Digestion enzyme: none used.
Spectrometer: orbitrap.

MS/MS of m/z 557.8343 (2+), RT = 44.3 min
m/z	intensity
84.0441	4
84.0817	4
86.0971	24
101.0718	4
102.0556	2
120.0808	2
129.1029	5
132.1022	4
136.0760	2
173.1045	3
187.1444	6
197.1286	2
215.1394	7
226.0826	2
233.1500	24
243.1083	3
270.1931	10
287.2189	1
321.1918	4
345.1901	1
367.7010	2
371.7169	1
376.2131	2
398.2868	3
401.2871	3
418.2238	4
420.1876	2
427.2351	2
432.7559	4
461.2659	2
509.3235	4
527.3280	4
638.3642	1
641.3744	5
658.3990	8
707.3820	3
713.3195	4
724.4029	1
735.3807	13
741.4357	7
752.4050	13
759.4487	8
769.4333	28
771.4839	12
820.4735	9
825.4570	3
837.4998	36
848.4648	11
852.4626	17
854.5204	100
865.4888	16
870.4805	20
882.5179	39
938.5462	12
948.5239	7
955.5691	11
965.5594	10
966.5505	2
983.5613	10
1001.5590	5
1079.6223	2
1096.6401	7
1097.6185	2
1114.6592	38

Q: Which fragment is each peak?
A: y1 +I at 132.10 | y2 +T at 233.15 | b2 +RL at 270.19 | b3 +K at 398.29 | b4 +E at 527.33 | b5 +N at 641.37 | b5^2+ at 321.19 | b6 +Q at 769.43 | b7 +I at 882.52 | b8 +T at 983.56 | y2-H2O at 215.14 | b4-H2O at 509.32 | b6-NH3 at 752.41 | b6-H2O^2+ at 376.21 | b7-NH3 at 865.49 | b7-H2O^2+ at 432.76 | b8-H2O at 965.56 | a6 at 741.44 | a7 at 854.52 | a8 at 955.57 | prec at 1114.66 | imm(E-H2O) at 84.04 | imm(K-NH3) at 84.08 | imm(L/I) at 86.10 | imm(Q) at 101.07 | imm(E) at 102.06

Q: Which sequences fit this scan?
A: RLKENQITI [0.99]

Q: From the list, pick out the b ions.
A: b2, b3, b4, b5, b6, b7 and b8.